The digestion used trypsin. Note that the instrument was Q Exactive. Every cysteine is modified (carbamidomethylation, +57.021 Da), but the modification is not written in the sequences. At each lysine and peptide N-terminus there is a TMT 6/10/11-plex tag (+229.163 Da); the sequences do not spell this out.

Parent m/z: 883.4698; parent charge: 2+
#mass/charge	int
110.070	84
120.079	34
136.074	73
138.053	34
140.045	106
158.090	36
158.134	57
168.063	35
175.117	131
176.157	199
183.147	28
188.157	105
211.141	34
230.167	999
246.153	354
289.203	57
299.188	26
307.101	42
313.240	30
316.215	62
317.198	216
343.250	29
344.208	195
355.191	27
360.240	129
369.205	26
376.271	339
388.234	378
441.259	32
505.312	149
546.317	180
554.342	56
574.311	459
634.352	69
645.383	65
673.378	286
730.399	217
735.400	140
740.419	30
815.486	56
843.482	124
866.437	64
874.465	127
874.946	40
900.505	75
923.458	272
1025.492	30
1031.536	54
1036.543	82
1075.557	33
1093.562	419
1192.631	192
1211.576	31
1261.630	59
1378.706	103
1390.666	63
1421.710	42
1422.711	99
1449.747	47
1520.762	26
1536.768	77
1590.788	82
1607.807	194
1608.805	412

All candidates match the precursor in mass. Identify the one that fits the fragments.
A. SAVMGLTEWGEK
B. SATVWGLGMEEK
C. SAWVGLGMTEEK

Answer: C, SAWVGLGMTEEK. Match counts for b and y ions: 8 for A, 9 for B and 21 for C.

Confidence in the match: fairly high
What each peak is: 230.167 [intact tag], 289.203 [a1], 317.198 [b1], 360.240 [a2], 376.271 [y1], 388.234 [b2], 505.312 [y2], 546.317 [a3], 574.311 [b3], 634.352 [y3], 645.383 [a4], 673.378 [b4], 730.399 [b5], 735.400 [y4], 815.486 [a6], 843.482 [b6], 866.437 [y5], 874.465 [prec-H2O^2+], 900.505 [b7], 923.458 [y6], 1031.536 [b8], 1036.543 [y7], 1075.557 [y8-H2O], 1093.562 [y8], 1192.631 [y9], 1261.630 [b10], 1378.706 [y10], 1390.666 [b11], 1449.747 [y11]